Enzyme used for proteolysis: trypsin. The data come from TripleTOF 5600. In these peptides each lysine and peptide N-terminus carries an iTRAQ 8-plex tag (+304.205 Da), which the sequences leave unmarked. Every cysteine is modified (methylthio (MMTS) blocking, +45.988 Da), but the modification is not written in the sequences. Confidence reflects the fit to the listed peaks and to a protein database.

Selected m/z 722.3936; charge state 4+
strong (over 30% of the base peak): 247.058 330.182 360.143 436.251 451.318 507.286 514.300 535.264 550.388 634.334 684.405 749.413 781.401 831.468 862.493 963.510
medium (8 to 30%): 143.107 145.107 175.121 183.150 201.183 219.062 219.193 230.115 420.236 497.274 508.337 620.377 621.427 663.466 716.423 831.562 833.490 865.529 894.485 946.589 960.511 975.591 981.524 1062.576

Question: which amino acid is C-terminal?
K, lysine.

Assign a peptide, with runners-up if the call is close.
#1 DDVFLSVPCILGQNGISDLVK | 99%

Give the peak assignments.
  360.14 int. PCI
  420.24 b1
  451.32 y1
  535.26 b2
  550.39 y2
  634.33 b3
  663.47 y3
  781.40 b4
  865.53 y5
  894.49 b5
  963.51 b6-H2O
  981.52 b6
  1062.58 b7-H2O